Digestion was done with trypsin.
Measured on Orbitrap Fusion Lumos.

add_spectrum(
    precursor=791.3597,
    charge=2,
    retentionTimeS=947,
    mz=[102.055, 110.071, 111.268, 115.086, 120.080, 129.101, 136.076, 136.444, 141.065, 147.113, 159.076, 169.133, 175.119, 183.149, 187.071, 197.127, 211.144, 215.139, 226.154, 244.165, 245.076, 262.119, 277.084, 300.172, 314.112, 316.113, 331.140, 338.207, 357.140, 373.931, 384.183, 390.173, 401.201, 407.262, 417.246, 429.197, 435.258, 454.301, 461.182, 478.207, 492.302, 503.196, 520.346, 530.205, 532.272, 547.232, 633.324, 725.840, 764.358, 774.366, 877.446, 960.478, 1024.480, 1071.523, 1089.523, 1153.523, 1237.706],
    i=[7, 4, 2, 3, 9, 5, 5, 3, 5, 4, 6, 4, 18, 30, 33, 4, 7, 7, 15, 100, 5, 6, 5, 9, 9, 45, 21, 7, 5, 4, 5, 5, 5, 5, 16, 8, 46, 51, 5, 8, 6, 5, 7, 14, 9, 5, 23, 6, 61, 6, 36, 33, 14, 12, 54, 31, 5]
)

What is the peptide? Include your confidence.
{"ADEIEM[+15.9949]IMTDLER": "confident, 99%"}

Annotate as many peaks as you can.
175.119 is y1 | 417.246 is y3 | 532.272 is y4 | 633.324 is y5 | 764.358 is y6 | 877.446 is y7 | 1024.480 is y8 | 1153.523 is y9 | 187.071 is b2 | 316.113 is b3 | 429.197 is b4 | 960.478 is y8-64 | 1089.523 is y9-64 | 159.076 is a2 | 401.201 is a4 | 102.055 is immonium E

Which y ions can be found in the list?
y1, y3, y4, y5, y6, y7, y8 and y9.